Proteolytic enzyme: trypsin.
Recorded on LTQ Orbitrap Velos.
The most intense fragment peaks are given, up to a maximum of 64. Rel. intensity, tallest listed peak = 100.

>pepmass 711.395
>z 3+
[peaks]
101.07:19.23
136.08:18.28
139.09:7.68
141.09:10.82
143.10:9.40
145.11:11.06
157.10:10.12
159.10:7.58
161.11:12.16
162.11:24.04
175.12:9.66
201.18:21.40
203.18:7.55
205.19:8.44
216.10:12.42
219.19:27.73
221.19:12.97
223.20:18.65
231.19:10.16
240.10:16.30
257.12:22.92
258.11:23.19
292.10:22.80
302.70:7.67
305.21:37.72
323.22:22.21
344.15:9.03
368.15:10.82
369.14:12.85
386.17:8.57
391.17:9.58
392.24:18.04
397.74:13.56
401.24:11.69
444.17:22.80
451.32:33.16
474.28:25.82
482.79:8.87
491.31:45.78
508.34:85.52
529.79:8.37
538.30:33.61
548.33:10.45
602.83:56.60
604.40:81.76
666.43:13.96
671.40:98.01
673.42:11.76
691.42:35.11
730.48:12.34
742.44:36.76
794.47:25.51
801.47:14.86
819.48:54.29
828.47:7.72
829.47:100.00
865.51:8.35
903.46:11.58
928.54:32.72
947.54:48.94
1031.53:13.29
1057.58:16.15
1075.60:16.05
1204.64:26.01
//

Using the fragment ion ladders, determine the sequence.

The precursor, m/z 711.395 with charge state 3+, has neutral mass 2131.163 Da.

With water plus a proton (19.018) as the starting point, the y ladder from the C-terminus reads:
y1 451.32: +432.30 = K(+304.21)
y2 508.34: +57.02 = G
y3 671.40: +163.06 = Y
y4 742.44: +71.04 = A
y5 829.47: +87.03 = S
y6 928.54: +99.07 = V
y7 1057.58: +129.04 = E
Taking the last y ion from MH+ leaves 1074.59 = an open gap

b ions: N-terminus first, starting mass one proton (1.007):
b1 392.24: +391.23 = S with the terminal +304.21
b2 491.31: +99.07 = V
b3 604.40: +113.09 = L/I
b4 691.42: +87.02 = S
b5 819.48: +128.06 = Q
b6 947.54: +128.06 = Q
b7 1075.60: +128.06 = Q
b8 1204.64: +129.04 = E

Result: (itraq8)-SVLSQQQEVSAYGK(itraq8), 2131.173 Da (calculated). These steps cannot tell L from I.

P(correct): 0.99
Peak annotations: y1 at 451.32, y2 at 508.34, y3 at 671.40, y4 at 742.44, y5 at 829.47, y6 at 928.54, y7 at 1057.58, b1 at 392.24, b2 at 491.31, b3 at 604.40, b4 at 691.42, b5 at 819.48, b6 at 947.54, b7 at 1075.60, b8 at 1204.64, b4-H2O at 673.42, b5-H2O at 801.47, int. SQ at 216.10, int. QE-H2O at 240.10, int. QQ at 257.12, int. QE at 258.11, int. SQQ at 344.15, int. QQE-H2O at 368.15, int. QQE at 386.17, Imm-Q at 101.07, Imm-Y at 136.08, cleaved tag at 305.21